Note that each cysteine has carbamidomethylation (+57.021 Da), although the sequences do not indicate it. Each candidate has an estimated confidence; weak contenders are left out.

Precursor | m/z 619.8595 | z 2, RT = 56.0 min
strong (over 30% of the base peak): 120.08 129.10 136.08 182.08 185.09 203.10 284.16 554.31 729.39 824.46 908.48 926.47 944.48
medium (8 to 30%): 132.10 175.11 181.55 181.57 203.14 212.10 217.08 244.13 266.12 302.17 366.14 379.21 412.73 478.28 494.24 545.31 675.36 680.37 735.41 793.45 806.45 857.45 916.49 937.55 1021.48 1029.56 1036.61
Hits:
  TTVIHQLDKAL - 0.99
Modified residues: none; Calculated monoisotopic mass: 1237.7030 Da; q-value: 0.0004; Source protein: LETM1 domain-containing protein 1 (LETMD1, Q6P1Q0); Measured neutral mass: 1237.704 Da
Matched peaks:
y1 132.10
a2 175.11
b2-H2O 185.09
b2 203.10
y2 203.14
internal-DK 244.13
internal-HQ 266.12
b3-H2O 284.16
b3 302.17
internal-IHQ 379.21
y7²⁺ 412.73
internal-VIHQ 478.28
internal-HQLD 494.24
b10-H2O²⁺ 545.31
b10²⁺ 554.31
b6 680.37
b7 793.45
y7-H2O 806.45
y7 824.46
b8 908.48
y8 937.55
y9 1036.61

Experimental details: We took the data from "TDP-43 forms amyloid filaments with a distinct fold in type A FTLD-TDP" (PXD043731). Sampled organism(s): Homo sapiens. For digestion, chymotrypsin was used. The instrument in this experiment was Orbitrap Eclipse; ions were fragmented by HCD.